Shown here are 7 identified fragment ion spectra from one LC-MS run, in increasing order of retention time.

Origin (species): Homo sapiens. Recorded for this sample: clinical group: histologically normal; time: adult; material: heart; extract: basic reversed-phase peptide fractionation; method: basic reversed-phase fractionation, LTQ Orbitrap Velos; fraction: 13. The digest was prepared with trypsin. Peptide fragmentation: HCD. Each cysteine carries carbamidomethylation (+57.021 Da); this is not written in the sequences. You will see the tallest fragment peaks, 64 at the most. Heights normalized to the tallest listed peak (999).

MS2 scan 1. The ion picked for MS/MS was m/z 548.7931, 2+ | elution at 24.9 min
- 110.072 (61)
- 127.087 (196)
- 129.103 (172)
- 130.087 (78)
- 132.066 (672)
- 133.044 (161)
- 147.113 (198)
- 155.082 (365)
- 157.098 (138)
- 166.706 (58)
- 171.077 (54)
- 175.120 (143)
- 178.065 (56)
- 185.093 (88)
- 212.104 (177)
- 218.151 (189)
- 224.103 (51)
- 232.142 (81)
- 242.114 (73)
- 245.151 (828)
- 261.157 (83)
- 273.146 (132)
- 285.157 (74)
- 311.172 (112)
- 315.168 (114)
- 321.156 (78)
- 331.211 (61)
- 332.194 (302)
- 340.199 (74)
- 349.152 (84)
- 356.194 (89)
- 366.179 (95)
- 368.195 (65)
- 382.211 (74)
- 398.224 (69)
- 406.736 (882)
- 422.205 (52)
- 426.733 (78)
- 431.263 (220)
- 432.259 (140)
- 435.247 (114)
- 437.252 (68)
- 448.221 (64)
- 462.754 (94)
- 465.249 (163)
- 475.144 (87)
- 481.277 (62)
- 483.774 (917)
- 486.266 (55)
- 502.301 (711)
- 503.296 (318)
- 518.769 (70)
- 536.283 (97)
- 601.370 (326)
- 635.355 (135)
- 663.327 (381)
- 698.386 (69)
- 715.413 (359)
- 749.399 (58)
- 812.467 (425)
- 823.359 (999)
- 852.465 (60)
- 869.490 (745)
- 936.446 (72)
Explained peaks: 147.113: y1 +K, 218.151: y2 +A, 332.194: y3 +N, 431.263: y4 +V, 502.301: y5 +A, 601.370: y6 +V, 715.413: y7 +N, 812.467: y8 +P, 406.736: y8(2+), 869.490: y9 +G, 435.247: y9(2+), 483.774: y10(2+) +P, 129.103: y1-H2O, 130.087: y1-NH3, 315.168: y3-NH3, 698.386: y7-NH3, 398.224: y8-NH3(2+), 852.465: y9-NH3, 426.733: y9-NH3(2+), 127.087: int(PG-CO), 155.082: int(PG), 212.104: int(PN), 285.157: int(NVA), 311.172: int(PNV), 356.194: int(AVNA), 366.179: int(PGPN), 368.195: int(GPNV), 382.211: int(PNVA), 465.249: int(PGPNV), 481.277: int(PNVAV), 536.283: int(PGPNVA)
Rank 1: (+43.01)-SPGPNVAVNAK, 99%
Stretches of unproven order: none

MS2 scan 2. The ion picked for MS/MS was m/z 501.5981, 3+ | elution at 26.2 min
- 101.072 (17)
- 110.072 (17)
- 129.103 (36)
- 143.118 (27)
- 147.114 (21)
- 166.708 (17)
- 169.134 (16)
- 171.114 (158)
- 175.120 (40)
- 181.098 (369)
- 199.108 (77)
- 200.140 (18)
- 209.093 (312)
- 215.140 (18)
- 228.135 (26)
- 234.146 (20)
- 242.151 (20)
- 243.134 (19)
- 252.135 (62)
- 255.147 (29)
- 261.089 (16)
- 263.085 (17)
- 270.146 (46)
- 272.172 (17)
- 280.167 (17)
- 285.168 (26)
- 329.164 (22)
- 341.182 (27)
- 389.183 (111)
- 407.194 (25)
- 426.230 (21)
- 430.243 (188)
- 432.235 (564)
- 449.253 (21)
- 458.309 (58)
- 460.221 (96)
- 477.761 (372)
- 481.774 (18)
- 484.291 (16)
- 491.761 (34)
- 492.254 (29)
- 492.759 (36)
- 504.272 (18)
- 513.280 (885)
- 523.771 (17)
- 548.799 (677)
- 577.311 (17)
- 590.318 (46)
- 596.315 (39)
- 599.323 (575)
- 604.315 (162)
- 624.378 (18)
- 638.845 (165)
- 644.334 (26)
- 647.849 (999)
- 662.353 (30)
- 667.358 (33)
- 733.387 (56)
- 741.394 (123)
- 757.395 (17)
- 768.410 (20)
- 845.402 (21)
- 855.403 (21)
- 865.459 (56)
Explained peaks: 175.120: y1 +R, 272.172: y2 +P, 430.243: y4 +AS, 644.334: y6 +VD, 741.394: y7 +P, 449.253: y8(2+) +R, 477.761: y9(2+) +G, 513.280: y10(2+) +A, 548.799: y11(2+) +A, 599.323: y12(2+) +T, 647.849: y13(2+) +P, 432.235: y13(3+), 209.093: b2 +(-17.03)-QP, 407.194: b4 +PT, 255.147: y2-NH3, 504.272: y10-H2O(2+), 590.318: y12-H2O(2+), 638.845: y13-H2O(2+), 389.183: b4-H2O, 460.221: b5-H2O, 181.098: a2, 171.114: int(PT-CO), 199.108: int(PT), 252.135: int(PTA-H2O), 270.146: int(PTA), 285.168: int(AGR), 341.182: int(PTAA), 101.072: Imm-Q
Rank 1: (-17.03)-QPPTAAGRPVDASPR, 99%
Stretches of unproven order: Q1-P2, V10-D11, A12-S13

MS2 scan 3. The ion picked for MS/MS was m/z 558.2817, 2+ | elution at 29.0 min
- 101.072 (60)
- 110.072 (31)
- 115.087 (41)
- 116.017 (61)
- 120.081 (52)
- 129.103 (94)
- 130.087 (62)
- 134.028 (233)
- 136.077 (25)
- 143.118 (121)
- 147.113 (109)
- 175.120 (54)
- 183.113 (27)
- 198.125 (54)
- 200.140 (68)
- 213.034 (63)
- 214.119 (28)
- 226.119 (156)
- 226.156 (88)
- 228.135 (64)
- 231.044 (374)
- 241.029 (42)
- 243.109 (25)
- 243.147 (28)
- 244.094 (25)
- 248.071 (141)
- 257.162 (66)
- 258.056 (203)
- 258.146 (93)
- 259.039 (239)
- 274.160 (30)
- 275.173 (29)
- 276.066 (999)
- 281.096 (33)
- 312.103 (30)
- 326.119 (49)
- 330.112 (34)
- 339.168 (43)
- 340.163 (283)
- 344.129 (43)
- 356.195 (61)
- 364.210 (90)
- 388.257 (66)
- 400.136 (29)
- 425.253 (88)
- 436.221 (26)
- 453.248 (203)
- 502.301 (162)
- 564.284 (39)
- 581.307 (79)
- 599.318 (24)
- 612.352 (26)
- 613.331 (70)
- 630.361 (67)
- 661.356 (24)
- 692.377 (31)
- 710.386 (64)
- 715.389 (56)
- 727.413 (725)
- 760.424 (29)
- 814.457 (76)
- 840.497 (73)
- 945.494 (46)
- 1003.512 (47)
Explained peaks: 147.113: y1 +K, 275.173: y2 +Q, 388.257: y3 +L, 502.301: y4 +N, 630.361: y5 +Q, 727.413: y6 +P, 364.210: y6(2+), 840.497: y7 +L, 276.066: b2 +CN(+0.98), 129.103: y1-H2O, 130.087: y1-NH3, 257.162: y2-H2O, 258.146: y2-NH3, 613.331: y5-NH3, 710.386: y6-NH3, 258.056: b2-H2O, 259.039: b2-NH3, 248.071: a2, 198.125: int(PQ-CO), 200.140: int(NL-CO), 226.119: int(PQ), 228.135: int(NL), 243.109: int(QN), 340.163: int(PQN), 356.195: int(QNL), 453.248: int(LPQN), 581.307: int(PQNLQ), 101.072: Imm-Q
Rank 1: CN(+0.98)LPQNLQK, 99%
Stretches of unproven order: C1-N2

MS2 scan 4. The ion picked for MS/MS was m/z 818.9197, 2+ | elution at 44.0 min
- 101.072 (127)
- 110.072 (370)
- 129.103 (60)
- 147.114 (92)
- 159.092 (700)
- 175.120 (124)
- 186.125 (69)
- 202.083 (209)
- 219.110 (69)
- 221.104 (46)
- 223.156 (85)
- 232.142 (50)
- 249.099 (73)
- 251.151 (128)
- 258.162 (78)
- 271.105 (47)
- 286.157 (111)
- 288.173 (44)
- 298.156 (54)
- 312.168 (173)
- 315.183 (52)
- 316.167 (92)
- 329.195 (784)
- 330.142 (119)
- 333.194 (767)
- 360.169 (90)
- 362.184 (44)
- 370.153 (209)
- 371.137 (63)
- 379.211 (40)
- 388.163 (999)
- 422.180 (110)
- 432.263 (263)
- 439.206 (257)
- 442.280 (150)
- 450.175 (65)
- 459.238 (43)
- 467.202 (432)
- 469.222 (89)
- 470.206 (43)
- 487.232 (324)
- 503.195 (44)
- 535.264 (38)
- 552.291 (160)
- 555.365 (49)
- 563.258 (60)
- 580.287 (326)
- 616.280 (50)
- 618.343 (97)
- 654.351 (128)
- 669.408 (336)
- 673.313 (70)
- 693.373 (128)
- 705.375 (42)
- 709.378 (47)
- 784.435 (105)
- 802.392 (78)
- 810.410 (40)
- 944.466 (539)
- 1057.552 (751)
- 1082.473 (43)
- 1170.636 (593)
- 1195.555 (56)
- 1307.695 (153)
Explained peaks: 175.120: y1 +R, 232.142: y2 +G, 329.195: y3 +P, 442.280: y4 +L, 555.365: y5 +L, 669.408: y6 +N, 784.435: y7 +D, 944.466: y8 +C, 1057.552: y9 +I, 1170.636: y10 +L, 1307.695: y11 +H, 654.351: y11(2+), 202.083: b2 +SN, 330.142: b3 +Q, 467.202: b4 +H, 580.287: b5 +L, 693.373: b6 +I, 1082.473: b9 +CDN, 1195.555: b10 +L, 312.168: y3-NH3, 709.378: y12-H2O(2+), 450.175: b4-NH3, 563.258: b5-NH3, 439.206: a4, 552.291: a5, 810.410: precursor-NH3(2+), 223.156: int(HL-CO), 251.151: int(HL), 379.211: int(QHL), 503.195: int(ICDN), 101.072: Imm-Q, 110.072: Imm-H
Rank 1: SNQHLICDNLLPGR, 99%
Stretches of unproven order: S1-N2

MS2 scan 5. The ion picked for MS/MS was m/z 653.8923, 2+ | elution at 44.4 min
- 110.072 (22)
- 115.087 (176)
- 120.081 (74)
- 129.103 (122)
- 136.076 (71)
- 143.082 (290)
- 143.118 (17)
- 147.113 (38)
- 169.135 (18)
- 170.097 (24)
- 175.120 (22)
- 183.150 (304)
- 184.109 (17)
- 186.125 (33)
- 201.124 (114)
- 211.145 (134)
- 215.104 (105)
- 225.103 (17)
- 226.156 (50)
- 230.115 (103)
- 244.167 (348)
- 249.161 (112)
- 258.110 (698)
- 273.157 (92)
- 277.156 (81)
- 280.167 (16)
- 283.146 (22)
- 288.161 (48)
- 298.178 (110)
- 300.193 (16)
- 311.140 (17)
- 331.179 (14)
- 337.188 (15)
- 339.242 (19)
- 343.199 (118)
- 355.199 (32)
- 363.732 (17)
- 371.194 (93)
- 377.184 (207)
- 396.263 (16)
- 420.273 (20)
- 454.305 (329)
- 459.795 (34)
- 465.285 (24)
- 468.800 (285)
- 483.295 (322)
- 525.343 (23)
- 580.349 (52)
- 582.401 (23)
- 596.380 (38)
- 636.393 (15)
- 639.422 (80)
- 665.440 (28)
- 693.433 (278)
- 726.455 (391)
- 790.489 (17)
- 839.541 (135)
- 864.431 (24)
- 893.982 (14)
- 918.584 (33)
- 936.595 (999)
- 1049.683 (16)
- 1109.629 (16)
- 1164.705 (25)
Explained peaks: 147.113: y1 +K, 244.167: y2 +P, 454.305: y4 +PL, 582.401: y5 +K, 639.422: y6 +G, 726.455: y7 +S, 363.732: y7(2+), 839.541: y8 +I, 420.273: y8(2+), 936.595: y9 +P, 468.800: y9(2+), 1049.683: y10 +I, 525.343: y10(2+), 1164.705: y11 +D, 143.082: b1 +(+43.01)-V, 258.110: b2 +D, 371.194: b3 +I, 129.103: y1-H2O, 226.156: y2-H2O, 339.242: y3-H2O, 918.584: y9-H2O, 459.795: y9-H2O(2+), 115.087: a1, 230.115: a2, 343.199: a3, 183.150: int(IP-CO), 186.125: int(GK), 201.124: int(IS), 211.145: int(IP), 273.157: int(SGK), 280.167: int(PIS-H2O), 298.178: int(PIS), 355.199: int(PISG), 396.263: int(GKPL), 483.295: int(PISGK), 580.349: int(PISGKP)
Rank 1: (+43.01)-VDIPISGKPLPK, 99%
Stretches of unproven order: P9-L10

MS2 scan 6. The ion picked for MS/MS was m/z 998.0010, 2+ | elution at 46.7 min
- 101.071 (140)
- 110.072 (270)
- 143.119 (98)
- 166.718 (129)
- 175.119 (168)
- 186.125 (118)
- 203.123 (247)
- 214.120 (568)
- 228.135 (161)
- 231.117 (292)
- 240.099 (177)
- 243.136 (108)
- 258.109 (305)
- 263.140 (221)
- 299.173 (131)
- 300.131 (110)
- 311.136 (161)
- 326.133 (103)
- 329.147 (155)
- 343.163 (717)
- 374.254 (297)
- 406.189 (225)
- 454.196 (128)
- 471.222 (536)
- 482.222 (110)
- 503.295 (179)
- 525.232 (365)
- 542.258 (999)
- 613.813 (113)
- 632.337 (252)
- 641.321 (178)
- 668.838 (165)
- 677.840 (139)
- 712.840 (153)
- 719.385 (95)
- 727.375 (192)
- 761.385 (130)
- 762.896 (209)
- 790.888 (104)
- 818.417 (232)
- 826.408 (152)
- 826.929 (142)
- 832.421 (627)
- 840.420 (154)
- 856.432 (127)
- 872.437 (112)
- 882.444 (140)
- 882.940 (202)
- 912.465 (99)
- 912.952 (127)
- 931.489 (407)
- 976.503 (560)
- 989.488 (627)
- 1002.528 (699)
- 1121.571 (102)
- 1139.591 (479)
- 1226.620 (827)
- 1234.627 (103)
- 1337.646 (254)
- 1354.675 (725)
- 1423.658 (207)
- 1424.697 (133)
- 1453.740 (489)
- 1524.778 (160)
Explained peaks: 374.254: y3 +ARK, 503.295: y4 +E, 632.337: y5 +E, 761.385: y6 +E, 832.421: y7 +A, 931.489: y8 +V, 1002.528: y9 +A, 1139.591: y10 +H, 1226.620: y11 +S, 613.813: y11(2+), 1354.675: y12 +Q, 677.840: y12(2+), 1453.740: y13 +V, 727.375: y13(2+), 1524.778: y14 +A, 762.896: y14(2+), 826.929: y15(2+) +Q, 214.120: b2 +(+43.01)-GI, 343.163: b3 +E, 471.222: b4 +Q, 542.258: b5 +A, 641.321: b6 +V, 856.432: b8 +QS, 1234.627: b12, 1121.571: y10-H2O, 1337.646: y12-NH3, 668.838: y12-H2O(2+), 818.417: y15-NH3(2+), 882.444: y16-H2O(2+), 882.940: y16-NH3(2+), 454.196: b4-NH3, 525.232: b5-NH3, 186.125: a2, 989.488: precursor-NH3(2+), 228.135: int(VQ), 240.099: int(EQ-H2O), 243.136: int(IE), 258.109: int(EQ), 299.173: int(QAV), 311.136: int(EQA-H2O), 329.147: int(EQA), 101.071: Imm-Q, 110.072: Imm-H
Rank 1: (+43.01)-GIEQAVQSHAVAEEEARK, 99%
Stretches of unproven order: G1-I2, A16-K18

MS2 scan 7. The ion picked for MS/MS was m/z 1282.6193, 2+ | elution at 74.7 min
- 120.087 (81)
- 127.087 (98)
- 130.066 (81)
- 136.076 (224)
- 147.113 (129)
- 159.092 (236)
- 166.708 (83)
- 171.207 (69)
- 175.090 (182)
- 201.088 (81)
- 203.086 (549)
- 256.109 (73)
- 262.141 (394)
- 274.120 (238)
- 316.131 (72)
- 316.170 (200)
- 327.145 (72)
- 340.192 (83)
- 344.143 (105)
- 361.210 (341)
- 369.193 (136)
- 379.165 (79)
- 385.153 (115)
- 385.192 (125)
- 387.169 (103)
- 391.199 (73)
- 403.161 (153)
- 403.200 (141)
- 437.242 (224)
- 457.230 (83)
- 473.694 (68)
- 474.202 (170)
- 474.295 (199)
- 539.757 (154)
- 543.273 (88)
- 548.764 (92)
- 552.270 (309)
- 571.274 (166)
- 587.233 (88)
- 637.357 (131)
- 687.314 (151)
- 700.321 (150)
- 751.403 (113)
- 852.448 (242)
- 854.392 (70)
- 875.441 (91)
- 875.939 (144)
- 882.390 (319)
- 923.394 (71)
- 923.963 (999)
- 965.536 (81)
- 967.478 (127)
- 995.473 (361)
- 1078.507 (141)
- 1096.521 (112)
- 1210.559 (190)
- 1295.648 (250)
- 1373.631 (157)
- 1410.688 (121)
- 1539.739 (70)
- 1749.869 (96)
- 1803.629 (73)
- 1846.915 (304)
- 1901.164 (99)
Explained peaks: 147.113: y1 +K, 262.141: y2 +D, 361.210: y3 +V, 474.295: y4 +I, 637.357: y5 +Y, 751.403: y6 +N, 852.448: y7 +T, 965.536: y8 +I, 1295.648: y12, 1410.688: y13 +D, 1539.739: y14 +E, 1749.869: y16 +PL, 875.441: y16(2+), 1846.915: y17 +P, 923.963: y17(2+), 203.086: b2 +AM, 316.170: b3 +L, 403.200: b4 +S, 385.192: b4-H2O, 571.274: b5-H2O, 700.321: b6-H2O, 175.090: a2, 256.109: int(SW-H2O), 274.120: int(SW), 316.131: int(WE), 379.165: int(TNY), 385.153: int(SWE-H2O), 391.199: int(NYI), 403.161: int(SWE), 437.242: int(EPPL), 552.270: int(PPLED), 136.076: Imm-Y, 159.092: Imm-W, 875.939: y16(2+) M+1
Rank 1: AMLSWEPPLEDGGSEITNYIVDK, 99%
Stretches of unproven order: A1-M2, W5-E6, P8-L9, G12-E15